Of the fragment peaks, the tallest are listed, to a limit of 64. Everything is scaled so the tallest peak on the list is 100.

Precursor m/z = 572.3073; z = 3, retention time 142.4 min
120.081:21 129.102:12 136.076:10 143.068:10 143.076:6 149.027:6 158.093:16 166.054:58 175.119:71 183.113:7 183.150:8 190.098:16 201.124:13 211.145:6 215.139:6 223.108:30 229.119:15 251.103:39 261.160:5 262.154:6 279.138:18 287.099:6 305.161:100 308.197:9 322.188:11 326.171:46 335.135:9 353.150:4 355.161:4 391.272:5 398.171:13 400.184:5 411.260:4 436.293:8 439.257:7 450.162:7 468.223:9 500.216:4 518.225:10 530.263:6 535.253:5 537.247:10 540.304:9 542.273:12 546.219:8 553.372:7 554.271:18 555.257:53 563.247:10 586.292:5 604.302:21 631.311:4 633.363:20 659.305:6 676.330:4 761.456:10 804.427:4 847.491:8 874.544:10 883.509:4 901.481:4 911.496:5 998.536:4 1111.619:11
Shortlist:
- LDGNYLKPPIPLDLM[Oxidation] (99%)
PTMs: oxidation on M15
Bond coverage: 10 of 14
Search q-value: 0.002
Protein match: Prolargin (PRELP, P51888)
Location: 357-371
Precursor neutral mass: 1713.900 Da
Specificity: one end was not made by the enzyme
Stretches of unproven order: L1-D2, G3-N4, P11-D13
Explained peaks: 136.076: immonium Y; 166.054: y1; 201.124: a2; 215.139: y2-CH4SO; 229.119: b2; 279.138: y2; 287.099: internal DGN; 308.197: internal PPI; 326.171: internal PLD; 335.135: internal GNY; 400.184: b4; 436.293: internal LKPP; 439.257: internal IPLD; 450.162: internal DGNY; 535.253: a5; 540.304: y5-CH4SO; 546.219: b5-NH3; 563.247: b5; 586.292: y5-H2O; 604.302: y5; 633.363: internal PPIPLD; 659.305: b6-NH3; 676.330: b6; 804.427: b7; 847.491: y8-CH4SO; 901.481: b8; 911.496: y8; 998.536: b9; 1111.619: b10

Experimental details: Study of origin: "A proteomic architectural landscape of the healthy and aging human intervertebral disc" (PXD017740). Sample source (organism): Homo sapiens. The sample: material: intervertebral disc; extract: 4M guanidine hydrochloride extract, tryptic peptides; fraction: high pH reversed-phase fraction 2. enzyme=trypsin. Instrument: Orbitrap Fusion Lumos; fragmentation: HCD.